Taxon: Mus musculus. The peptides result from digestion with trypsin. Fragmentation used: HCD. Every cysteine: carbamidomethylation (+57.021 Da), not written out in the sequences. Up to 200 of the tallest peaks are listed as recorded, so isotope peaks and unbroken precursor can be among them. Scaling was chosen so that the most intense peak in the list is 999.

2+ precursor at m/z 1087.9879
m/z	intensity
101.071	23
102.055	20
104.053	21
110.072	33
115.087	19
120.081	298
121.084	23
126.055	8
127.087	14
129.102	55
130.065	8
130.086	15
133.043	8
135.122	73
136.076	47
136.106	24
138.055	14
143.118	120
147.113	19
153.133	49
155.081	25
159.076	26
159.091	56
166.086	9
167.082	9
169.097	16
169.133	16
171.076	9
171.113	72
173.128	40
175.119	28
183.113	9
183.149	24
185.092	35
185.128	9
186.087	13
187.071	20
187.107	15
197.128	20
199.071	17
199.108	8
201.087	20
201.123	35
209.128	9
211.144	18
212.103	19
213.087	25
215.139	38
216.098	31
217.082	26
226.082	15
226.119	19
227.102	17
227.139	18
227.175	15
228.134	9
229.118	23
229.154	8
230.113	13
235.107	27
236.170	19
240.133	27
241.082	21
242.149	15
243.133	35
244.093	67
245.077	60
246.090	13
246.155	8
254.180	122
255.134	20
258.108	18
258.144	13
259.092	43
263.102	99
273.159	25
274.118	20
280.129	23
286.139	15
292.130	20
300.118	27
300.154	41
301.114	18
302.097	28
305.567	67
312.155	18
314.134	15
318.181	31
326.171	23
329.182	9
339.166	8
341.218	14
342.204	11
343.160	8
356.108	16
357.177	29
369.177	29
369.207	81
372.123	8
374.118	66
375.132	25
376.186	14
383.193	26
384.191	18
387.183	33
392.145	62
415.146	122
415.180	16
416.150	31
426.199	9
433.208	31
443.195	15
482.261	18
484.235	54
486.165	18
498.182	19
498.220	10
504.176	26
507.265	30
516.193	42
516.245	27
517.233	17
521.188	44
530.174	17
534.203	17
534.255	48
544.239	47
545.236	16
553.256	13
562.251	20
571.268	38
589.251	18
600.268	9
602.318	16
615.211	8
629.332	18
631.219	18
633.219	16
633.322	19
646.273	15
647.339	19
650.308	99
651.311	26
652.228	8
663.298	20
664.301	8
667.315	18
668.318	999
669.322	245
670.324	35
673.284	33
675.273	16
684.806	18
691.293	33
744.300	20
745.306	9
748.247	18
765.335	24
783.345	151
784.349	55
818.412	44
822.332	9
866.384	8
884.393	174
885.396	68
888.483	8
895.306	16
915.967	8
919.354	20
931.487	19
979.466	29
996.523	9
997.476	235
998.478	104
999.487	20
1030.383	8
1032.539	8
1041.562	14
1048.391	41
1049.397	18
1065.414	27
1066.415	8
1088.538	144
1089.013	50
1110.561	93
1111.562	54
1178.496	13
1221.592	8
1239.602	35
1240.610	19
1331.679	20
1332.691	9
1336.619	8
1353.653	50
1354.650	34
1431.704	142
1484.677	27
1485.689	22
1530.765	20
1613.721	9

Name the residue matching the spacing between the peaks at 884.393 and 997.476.
Gap: 113.083 | Match: leucine or isoleucine (L/I) | Residue mass: 113.084

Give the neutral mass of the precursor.
It is 2173.961 Da, since (m/z − 1.00728) × 2 gives that value.

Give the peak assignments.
[(153.133, "y1"), (254.180, "y2"), (369.207, "y3"), (484.235, "y4"), (571.268, "y5"), (668.318, "y6"), (783.345, "y7"), (884.393, "y8"), (997.476, "y9"), (1110.561, "y10"), (1239.602, "y11"), (1353.653, "y12"), (1484.677, "y13"), (1613.721, "y14"), (171.113, "b2"), (318.181, "b3"), (433.208, "b4"), (562.251, "b5"), (691.293, "b6"), (822.332, "b7"), (1065.414, "b9"), (1178.496, "b10"), (135.122, "y1-18"), (136.106, "y1-17"), (236.170, "y2-18"), (553.256, "y5-18"), (650.308, "y6-18"), (765.335, "y7-18"), (866.384, "y8-18"), (979.466, "y9-18"), (1221.592, "y11-18"), (1336.619, "y12-17"), (544.239, "b5-18"), (673.284, "b6-18"), (919.354, "b8-17"), (1048.391, "b9-17"), (143.118, "a2"), (534.255, "a5"), (663.298, "a6"), (167.082, "int PS-18"), (185.092, "int PS"), (197.128, "int LT-18"), (199.071, "int TD-18"), (213.087, "int DP"), (215.139, "int LT"), (216.098, "int NE-28"), (217.082, "int TD"), (226.082, "int NE-18"), (227.175, "int IL"), (235.107, "int FD-28"), (241.082, "int EE-18"), (243.133, "int EI"), (244.093, "int NE"), (245.077, "int DE"), (246.090, "int MN"), (259.092, "int EE"), (263.102, "int FD"), (300.118, "int DPS"), (314.134, "int TDP"), (339.166, "int NEI-18"), (356.108, "int DEE-18"), (357.177, "int NEI"), (374.118, "int DEE"), (375.132, "int EMN"), (376.186, "int LFD"), (392.145, "int FDE"), (415.146, "int DPSD"), (504.176, "int EEMN"), (516.193, "int PSDDT"), (521.188, "int FDEE"), (102.055, "Imm-E"), (104.053, "Imm-M"), (120.081, "Imm-F"), (121.084, "Imm-F iso1"), (416.150, "int DPSD iso1"), (651.311, "y6-18 iso1"), (664.301, "a6 iso1"), (669.322, "y6 iso1"), (670.324, "y6 iso2"), (784.349, "y7 iso1"), (885.396, "y8 iso1"), (998.478, "y9 iso1"), (999.487, "y9 iso2"), (1049.397, "b9-17 iso1"), (1066.415, "b9 iso1"), (1111.562, "y10 iso1"), (1240.610, "y11 iso1"), (1354.650, "y12 iso1"), (1485.689, "y13 iso1")]

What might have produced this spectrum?
GLFDEEMNEILTDPSDDTK[+6.0201]
Reliability: 99%
Close rivals: none

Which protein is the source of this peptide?
Plectin (Plec, Q9QXS1), residues 4214 to 4232.

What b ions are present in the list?
b2, b3, b4, b5, b6, b7, b9 and b10.

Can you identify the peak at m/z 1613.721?
Ion: y14. m/z: 1613.721. Corresponds to the last 14 residues (EMNEILTDPSDDTK), charge 1+.

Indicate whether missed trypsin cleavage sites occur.
There are none.